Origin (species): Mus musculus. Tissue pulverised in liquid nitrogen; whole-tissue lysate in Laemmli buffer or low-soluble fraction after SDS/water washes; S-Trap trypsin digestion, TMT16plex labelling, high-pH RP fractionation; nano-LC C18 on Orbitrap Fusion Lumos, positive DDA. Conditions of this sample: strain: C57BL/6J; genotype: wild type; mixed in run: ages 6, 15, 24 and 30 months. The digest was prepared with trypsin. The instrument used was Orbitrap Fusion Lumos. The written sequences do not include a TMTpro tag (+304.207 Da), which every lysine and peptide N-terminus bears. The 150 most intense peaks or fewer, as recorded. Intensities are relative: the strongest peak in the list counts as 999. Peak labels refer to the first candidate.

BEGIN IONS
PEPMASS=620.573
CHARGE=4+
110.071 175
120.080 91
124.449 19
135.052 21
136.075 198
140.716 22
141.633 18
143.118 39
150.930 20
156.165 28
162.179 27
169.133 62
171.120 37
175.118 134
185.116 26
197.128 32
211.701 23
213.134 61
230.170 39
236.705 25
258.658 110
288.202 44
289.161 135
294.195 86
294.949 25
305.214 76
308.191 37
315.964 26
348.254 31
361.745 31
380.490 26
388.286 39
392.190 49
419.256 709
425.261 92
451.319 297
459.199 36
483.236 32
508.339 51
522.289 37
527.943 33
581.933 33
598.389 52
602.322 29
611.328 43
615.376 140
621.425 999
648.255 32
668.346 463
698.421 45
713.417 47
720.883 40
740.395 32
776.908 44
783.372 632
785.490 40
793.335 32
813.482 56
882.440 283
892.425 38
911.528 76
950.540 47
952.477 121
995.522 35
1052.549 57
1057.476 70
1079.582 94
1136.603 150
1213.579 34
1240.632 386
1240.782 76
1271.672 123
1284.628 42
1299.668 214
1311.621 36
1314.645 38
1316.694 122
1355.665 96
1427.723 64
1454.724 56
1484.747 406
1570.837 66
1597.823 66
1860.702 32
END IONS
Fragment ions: 175.118 is y1, 288.202 is y2, 425.261 is y3, 213.134 is y3(2+), 611.328 is y5, 668.346 is y6, 783.372 is y7, 392.190 is y7(2+), 882.440 is y8, 995.522 is y9, 1052.549 is y10, 698.421 is b3, 950.540 is b5, 1079.582 is b6, 1136.603 is b7, 1299.668 is b8, 1427.723 is b9, 1484.747 is b10, 1597.823 is b11, 1271.672 is a8, 110.071 is imm. H, 120.080 is imm. F, 136.075 is imm. Y, 305.214 is intact tag
Top hit: VFFVH[Oxidation]EGYQGLVDGGEHIR
Reliability: weak
Neutral mass: 2478.263 Da